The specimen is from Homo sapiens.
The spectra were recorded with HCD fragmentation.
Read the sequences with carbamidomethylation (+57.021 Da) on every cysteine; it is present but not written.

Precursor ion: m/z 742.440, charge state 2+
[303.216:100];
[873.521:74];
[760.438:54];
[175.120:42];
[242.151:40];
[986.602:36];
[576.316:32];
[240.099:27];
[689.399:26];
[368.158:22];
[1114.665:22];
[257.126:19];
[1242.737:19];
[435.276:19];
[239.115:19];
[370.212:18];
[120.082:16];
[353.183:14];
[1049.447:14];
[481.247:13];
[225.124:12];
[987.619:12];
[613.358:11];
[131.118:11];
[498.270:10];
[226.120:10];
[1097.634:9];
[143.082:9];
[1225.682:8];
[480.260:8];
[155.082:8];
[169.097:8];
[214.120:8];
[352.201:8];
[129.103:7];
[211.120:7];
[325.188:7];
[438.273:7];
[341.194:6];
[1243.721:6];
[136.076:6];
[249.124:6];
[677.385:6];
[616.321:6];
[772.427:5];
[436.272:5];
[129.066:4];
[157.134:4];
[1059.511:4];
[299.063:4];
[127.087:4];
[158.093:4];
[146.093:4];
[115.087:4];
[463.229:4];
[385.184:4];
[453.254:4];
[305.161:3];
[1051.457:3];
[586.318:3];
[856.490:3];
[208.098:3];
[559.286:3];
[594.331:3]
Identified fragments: 158.09: y1-17, 175.12: y1, 225.12: b2-17, 242.15: b2, 257.13: internal QQ, 303.22: y2, 352.20: b3-18, 353.18: b3-17, 370.21: b3, 385.18: internal QQQ, 480.26: b4-18, 481.25: b4-17, 498.27: b4, 559.29: y5-17, 576.32: y5, 594.33: b5-17, 613.36: y11-17^2, 677.39: y12-17^2, 689.40: y6, 760.44: y7, 856.49: y8-17, 873.52: y8, 986.60: y9, 1097.63: y10-17, 1114.67: y10
Candidate: IQQQILALSADKR - secure, 99%
Calculated monoisotopic mass: 1482.8518 Da
Explained intensity: 64%
Backbone bonds with an ion: 9 of 12
Protein match: Synapse-associated protein 1 (SYAP1, Q96A49)
Protein positions: 136-148
Protein's organism: Homo sapiens
Precursor neutral mass: 1482.865 Da
Order not shown by the fragments: I1-Q2, S9-D11